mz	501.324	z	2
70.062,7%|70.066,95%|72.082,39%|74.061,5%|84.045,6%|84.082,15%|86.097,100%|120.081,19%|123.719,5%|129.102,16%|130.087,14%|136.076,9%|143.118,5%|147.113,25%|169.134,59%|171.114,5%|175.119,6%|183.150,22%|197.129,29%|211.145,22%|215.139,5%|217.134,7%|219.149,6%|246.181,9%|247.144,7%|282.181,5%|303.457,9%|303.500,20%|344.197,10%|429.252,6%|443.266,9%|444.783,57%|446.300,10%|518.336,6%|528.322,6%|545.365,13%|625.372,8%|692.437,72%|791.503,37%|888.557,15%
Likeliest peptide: LPVFVSIVK - 0.99
Modifications: none
Molecular formula: C50H84N10O11
Calculated monoisotopic mass: 1000.6321 Da
Share of listed intensity explained: 87%
Measured neutral mass: 1000.633 Da
Order not shown by the fragments: S6-I7
Fragment ions:
L/I immonium	86.097
P immonium	70.066
y_6	692.437
internal PV-CO	169.134
y_8^2	444.783
V immonium	72.082
y_7	791.503
internal PV	197.129
y_1	147.113
b_2	211.145
a_2	183.150
F immonium	120.081
y_1-H2O	129.102
y_8	888.557
K-NH3 immonium	84.082
y_1-NH3	130.087
y_5	545.365
y_4	446.300
internal PVF	344.197
y_2	246.181
internal PVFV	443.266
b_6-H2O	625.372
internal VF	247.144
internal VF-CO	219.149
y_4-NH3^2	215.139

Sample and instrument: Species sampled: Drosophila melanogaster. Sample details: material: cultured cells; medium: Schneider's Drosophila medium; time: 48 h. The protease used was trypsin. Spectra from Q Exactive HF, fragmentation method HCD.